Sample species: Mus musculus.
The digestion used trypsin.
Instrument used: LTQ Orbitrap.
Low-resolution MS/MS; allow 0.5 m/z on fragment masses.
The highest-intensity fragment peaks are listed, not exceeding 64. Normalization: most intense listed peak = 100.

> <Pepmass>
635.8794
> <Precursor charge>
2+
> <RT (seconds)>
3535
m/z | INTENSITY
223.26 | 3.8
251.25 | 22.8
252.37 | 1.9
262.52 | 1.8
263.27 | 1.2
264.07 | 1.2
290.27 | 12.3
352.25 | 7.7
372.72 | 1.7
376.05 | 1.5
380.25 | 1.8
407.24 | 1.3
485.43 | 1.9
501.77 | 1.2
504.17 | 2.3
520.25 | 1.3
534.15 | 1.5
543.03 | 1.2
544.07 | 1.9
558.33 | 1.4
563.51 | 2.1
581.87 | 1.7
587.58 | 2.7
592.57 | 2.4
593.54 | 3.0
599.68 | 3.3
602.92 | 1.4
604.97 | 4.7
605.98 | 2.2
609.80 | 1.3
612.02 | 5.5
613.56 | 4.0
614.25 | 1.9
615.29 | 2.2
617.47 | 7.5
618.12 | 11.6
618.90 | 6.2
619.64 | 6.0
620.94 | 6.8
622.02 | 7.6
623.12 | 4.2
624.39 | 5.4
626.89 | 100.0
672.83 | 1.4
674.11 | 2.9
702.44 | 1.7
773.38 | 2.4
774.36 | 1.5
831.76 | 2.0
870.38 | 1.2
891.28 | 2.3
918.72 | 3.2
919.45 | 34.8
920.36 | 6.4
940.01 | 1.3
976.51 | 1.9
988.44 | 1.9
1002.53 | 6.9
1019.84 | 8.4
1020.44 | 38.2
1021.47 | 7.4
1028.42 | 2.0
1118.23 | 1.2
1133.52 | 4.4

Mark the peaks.
y9 (919.45), y10 (1020.44), y11 (1133.52), b2 (251.25), b3 (352.25), b8 (891.28), y10-H2O (1002.53), p-H2O^2+ (626.89), y9 iso1 (920.36), y10 iso1 (1021.47)

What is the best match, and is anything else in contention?
HLTPVTLELGGK(+6)
Match confidence: 95%